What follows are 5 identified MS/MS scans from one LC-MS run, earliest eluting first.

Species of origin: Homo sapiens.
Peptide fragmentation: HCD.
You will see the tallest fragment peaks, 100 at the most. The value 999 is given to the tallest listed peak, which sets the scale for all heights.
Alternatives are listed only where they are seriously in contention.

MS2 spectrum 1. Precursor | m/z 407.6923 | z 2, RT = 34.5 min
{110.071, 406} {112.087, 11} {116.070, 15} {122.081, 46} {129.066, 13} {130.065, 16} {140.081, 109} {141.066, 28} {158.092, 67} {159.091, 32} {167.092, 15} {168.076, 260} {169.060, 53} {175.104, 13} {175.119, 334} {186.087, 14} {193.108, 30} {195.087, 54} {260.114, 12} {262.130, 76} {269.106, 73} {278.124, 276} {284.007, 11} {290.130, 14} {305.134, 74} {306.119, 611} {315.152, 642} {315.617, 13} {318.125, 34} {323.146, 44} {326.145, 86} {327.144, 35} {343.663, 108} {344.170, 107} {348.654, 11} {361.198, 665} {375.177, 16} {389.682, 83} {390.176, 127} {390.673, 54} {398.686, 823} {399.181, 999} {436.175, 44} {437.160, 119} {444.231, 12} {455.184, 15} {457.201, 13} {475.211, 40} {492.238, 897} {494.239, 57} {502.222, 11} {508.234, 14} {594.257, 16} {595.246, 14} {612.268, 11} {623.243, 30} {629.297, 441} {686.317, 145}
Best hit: QGHMWR (confidence 98%)
Modifications: none
Precursor error: -0.5 ppm
Bond coverage: 5 of 5
Assigned peaks: H immonium = 110.07, R-NH3 immonium = 112.09, a2+ = 158.09, W immonium = 159.09, int GH-CO = 167.09, b2-H2O+ = 168.08, b2-NH3+ = 169.06, y1+ = 175.12, b2+ = 186.09, int GH = 195.09, int HM = 269.11, int MW-CO = 290.13, b3-H2O+ = 305.13, b3-NH3+ = 306.12, y4++ = 315.15, int MW = 318.13, b3+ = 323.15, y5++ = 343.66, y2-NH3+ = 344.17, y2+ = 361.20, precursor-H2O++ = 398.69, precursor-NH3++ = 399.18, b4-H2O+ = 436.18, b4-NH3+ = 437.16, int HMW = 455.18, y3-NH3+ = 475.21, y3+ = 492.24, y4-NH3+ = 612.27, b5-NH3+ = 623.24, y4+ = 629.30, y5+ = 686.32

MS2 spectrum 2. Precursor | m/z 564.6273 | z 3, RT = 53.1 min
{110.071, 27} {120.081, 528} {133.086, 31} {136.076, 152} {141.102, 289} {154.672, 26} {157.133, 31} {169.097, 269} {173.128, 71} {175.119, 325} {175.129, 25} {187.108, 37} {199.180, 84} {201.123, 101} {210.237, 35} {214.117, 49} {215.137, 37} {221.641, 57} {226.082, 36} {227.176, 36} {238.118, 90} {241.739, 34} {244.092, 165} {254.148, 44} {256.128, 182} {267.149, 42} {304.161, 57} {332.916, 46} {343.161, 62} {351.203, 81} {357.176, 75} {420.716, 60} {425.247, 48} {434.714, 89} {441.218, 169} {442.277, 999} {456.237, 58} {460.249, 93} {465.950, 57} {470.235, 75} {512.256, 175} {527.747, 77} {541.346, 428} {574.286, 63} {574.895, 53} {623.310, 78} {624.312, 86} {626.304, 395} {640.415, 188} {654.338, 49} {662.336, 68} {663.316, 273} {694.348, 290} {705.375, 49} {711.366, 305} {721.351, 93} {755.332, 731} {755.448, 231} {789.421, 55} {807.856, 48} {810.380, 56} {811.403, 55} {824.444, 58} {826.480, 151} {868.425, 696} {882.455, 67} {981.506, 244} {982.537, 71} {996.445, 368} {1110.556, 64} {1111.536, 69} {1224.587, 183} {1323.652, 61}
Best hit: PASIVNELIENAHER (confidence 99%)
Modifications: none
Precursor error: -2.2 ppm
Bond coverage: 13 of 14
Assigned peaks: H immonium = 110.07, a2+ = 141.10, b2+ = 169.10, int SI-CO = 173.13, y1+ = 175.12, int LI-CO = 199.18, int SI = 201.12, int VN = 214.12, int NE-H2O = 226.08, int LI = 227.18, b3-H2O+ = 238.12, int NE = 244.09, b3+ = 256.13, y2+ = 304.16, int VNE = 343.16, b4-H2O+ = 351.20, int NEL = 357.18, y7++ = 434.71, y3+ = 441.22, y4+ = 512.26, y5+ = 626.30, y11++ = 662.34, b7-NH3+ = 694.35, b7+ = 711.37, y6+ = 755.33, b8+ = 824.44, y7+ = 868.43, y8+ = 981.51, y9+ = 1110.56, y10+ = 1224.59, y11+ = 1323.65

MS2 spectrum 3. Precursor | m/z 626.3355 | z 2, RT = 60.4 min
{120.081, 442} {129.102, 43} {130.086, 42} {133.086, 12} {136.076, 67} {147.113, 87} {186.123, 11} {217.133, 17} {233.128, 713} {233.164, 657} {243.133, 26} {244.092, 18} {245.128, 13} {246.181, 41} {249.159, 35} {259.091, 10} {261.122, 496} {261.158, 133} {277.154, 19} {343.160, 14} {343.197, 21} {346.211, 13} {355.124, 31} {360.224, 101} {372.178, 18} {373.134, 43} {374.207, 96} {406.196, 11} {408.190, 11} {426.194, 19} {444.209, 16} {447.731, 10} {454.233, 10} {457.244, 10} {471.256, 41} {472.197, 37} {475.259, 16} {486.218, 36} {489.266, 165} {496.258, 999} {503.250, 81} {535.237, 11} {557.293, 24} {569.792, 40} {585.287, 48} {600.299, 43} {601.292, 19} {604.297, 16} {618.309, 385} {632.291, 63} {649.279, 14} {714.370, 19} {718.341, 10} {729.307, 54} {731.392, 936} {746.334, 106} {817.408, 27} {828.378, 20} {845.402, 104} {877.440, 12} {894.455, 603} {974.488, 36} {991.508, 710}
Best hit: LFPYIEENVK (confidence 99%)
Modifications: none
Precursor error: +1.4 ppm
Bond coverage: 9 of 9
Assigned peaks: F immonium = 120.08, y1-H2O+ = 129.10, y1-NH3+ = 130.09, Y immonium = 136.08, y1+ = 147.11, int FP-CO = 217.13, int PY-CO = 233.13, a2+ = 233.16, int IE = 243.13, int EN = 244.09, int FP = 245.13, y2+ = 246.18, int YI-CO = 249.16, int EE = 259.09, int PY = 261.12, b2+ = 261.16, int YI = 277.15, int ENV = 343.16, y3-NH3+ = 343.20, int EEN-H2O = 355.12, y3+ = 360.22, int IEE = 372.18, int EEN = 373.13, int PYI = 374.21, int YIE = 406.20, int FPY = 408.19, y7++ = 447.73, y4-H2O+ = 471.26, int IEEN = 486.22, y4+ = 489.27, y8++ = 496.26, int PYIE = 503.25, int YIEE = 535.24, y9++ = 569.79, y5-H2O+ = 600.30, y5+ = 618.31, int PYIEE = 632.29, y6-NH3+ = 714.37, y6+ = 731.39, int PYIEEN = 746.33, y7+ = 894.46, y8-NH3+ = 974.49, y8+ = 991.51

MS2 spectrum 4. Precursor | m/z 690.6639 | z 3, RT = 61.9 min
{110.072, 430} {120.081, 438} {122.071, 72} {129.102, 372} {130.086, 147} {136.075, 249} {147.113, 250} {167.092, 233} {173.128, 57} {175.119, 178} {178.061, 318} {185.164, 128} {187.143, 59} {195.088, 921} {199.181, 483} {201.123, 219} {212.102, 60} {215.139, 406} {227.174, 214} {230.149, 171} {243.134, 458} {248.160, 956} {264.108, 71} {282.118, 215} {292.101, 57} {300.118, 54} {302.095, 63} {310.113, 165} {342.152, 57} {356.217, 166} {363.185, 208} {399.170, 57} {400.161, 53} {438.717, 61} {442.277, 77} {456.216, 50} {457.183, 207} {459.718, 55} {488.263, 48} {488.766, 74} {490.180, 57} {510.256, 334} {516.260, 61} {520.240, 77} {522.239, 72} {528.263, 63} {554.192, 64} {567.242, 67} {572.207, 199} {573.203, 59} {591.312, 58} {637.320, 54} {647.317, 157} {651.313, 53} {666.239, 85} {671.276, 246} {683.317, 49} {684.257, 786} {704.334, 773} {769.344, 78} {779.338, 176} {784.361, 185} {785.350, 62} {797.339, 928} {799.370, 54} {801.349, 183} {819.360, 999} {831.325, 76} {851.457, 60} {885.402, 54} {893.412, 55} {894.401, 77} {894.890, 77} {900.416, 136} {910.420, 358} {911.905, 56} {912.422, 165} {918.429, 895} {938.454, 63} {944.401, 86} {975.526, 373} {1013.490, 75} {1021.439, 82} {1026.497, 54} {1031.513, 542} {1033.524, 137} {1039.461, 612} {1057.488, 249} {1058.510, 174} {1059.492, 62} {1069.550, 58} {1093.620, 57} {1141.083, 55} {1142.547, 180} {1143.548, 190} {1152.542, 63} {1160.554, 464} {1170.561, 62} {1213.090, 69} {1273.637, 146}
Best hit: GHSTEGDILELVDGHFDTK (confidence 99%)
Modifications: none
Precursor error: -0.1 ppm
Bond coverage: 14 of 18
Assigned peaks: H immonium = 110.07, F immonium = 120.08, y1-H2O+ = 129.10, y1-NH3+ = 130.09, y1+ = 147.11, a2+ = 167.09, b2+ = 195.09, int IL-CO = 199.18, int LE-CO = 215.14, int IL = 227.17, y2-H2O+ = 230.15, int LE = 243.13, y2+ = 248.16, b3-H2O+ = 264.11, b3+ = 282.12, int EGD = 302.10, int DGH = 310.11, int GHF = 342.15, int ILE = 356.22, y3+ = 363.19, b8++ = 399.17, int HFD = 400.16, int DGHF = 457.18, y8++ = 459.72, y4+ = 510.26, y9++ = 516.26, b10++ = 520.24, y11++ = 637.32, y5+ = 647.32, b7-H2O+ = 666.24, b7+ = 684.26, y6+ = 704.33, a8+ = 769.34, b8-H2O+ = 779.34, b8+ = 797.34, y7-H2O+ = 801.35, y7+ = 819.36, y8-H2O+ = 900.42, b9+ = 910.42, b17++ = 911.91, y8+ = 918.43, y17++ = 938.45, y9-H2O+ = 1013.49, b10-H2O+ = 1021.44, y9+ = 1031.51, b10+ = 1039.46, y10-H2O+ = 1142.55, y10-NH3+ = 1143.55, b11+ = 1152.54, y10+ = 1160.55, y11+ = 1273.64

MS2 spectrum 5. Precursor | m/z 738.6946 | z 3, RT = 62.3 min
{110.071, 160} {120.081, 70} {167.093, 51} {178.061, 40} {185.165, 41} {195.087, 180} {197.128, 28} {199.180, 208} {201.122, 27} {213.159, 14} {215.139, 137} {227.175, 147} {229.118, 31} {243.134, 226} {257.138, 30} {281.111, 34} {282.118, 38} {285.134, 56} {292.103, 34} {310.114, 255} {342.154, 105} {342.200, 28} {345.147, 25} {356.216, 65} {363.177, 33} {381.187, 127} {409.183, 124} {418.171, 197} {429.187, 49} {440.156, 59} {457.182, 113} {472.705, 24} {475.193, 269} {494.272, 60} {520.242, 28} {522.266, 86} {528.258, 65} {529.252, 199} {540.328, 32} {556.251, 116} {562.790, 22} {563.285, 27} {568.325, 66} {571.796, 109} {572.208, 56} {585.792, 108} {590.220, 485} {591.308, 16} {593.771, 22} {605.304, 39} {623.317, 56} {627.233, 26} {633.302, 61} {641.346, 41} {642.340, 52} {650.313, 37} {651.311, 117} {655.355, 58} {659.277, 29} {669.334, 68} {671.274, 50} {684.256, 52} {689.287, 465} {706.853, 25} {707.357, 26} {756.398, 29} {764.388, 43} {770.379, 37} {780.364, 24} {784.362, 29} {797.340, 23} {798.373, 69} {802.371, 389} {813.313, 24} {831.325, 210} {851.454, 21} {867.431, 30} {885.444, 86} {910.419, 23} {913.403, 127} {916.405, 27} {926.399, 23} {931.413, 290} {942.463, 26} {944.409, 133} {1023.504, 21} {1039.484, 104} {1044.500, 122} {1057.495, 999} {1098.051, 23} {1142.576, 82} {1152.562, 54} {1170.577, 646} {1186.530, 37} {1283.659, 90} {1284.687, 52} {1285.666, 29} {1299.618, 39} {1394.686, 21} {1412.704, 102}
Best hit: LLFGHSTEGDILELVDGHFD (confidence 99%)
Modifications: none
Precursor error: -0.9 ppm
Bond coverage: 15 of 19
Assigned peaks: H immonium = 110.07, F immonium = 120.08, int GH-CO = 167.09, int LV-CO = 185.17, int GH = 195.09, a2+ = 199.18, int DI-CO = 201.12, int LV = 213.16, int LE-CO = 215.14, b2+ = 227.18, int DI = 229.12, int LE = 243.13, int HF-CO = 257.14, y2+ = 281.11, int GHS = 282.12, int HF = 285.13, int DGH = 310.11, int FGH = 342.15, int DIL = 342.20, y6++ = 345.15, int ILE = 356.22, int VDGH = 409.18, y3+ = 418.17, int FGHS = 429.19, y4-H2O+ = 457.18, y4+ = 475.19, b10-H2O++ = 520.24, b10++ = 529.25, a5+ = 540.33, b5+ = 568.33, y5-H2O+ = 572.21, b11++ = 585.79, y5+ = 590.22, b12++ = 642.34, b6+ = 655.36, y6-H2O+ = 671.27, y6+ = 689.29, b13++ = 706.85, b13++ 13C = 707.36, b7+ = 756.40, y14++ = 780.36, y7-H2O+ = 784.36, y7+ = 802.37, b8-H2O+ = 867.43, b8+ = 885.44, y8-H2O+ = 913.40, y8+ = 931.41, b9+ = 942.46, b10-H2O+ = 1039.48, y9+ = 1044.50, b10+ = 1057.50, a11+ = 1142.58, b11-H2O+ = 1152.56, b11+ = 1170.58, b12+ = 1283.66, b13-H2O+ = 1394.69, b13+ = 1412.70